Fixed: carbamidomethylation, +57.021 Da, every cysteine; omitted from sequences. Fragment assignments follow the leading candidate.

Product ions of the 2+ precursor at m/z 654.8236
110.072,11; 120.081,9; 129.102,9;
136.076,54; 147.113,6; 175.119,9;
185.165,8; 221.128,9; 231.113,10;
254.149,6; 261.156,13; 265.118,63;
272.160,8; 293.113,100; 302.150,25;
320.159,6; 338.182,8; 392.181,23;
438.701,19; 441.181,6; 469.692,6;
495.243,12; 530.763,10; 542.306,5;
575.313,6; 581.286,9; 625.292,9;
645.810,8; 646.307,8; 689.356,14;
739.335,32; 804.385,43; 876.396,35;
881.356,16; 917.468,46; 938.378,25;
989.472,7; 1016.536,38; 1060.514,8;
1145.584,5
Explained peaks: y1+ 175.119, y5+ 625.292, y6+ 739.335, y7+ 876.396, y7++ 438.701, y8+ 989.472, y8++ 495.243, y9+ 1060.514, y9++ 530.763, y10++ 581.286, b3+ 320.159, b2-H2O+ 231.113, b3-H2O+ 302.150, a2+ 221.128, precursor-H2O++ 645.810, precursor-NH3++ 646.307, Imm-H 110.072, Imm-F 120.081, Imm-Y 136.076
ID: FTALHNAYSER
Chance of being right: 0.99
Mass error: +5.2 ppm
Share of listed intensity explained: 39%
Backbone bonds with an ion: 7 of 10
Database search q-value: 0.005
Neutral mass: 1307.633 Da

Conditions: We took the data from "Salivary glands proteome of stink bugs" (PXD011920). The proteins were cleaved with trypsin. The experiment used Q Exactive Plus as its mass spectrometer.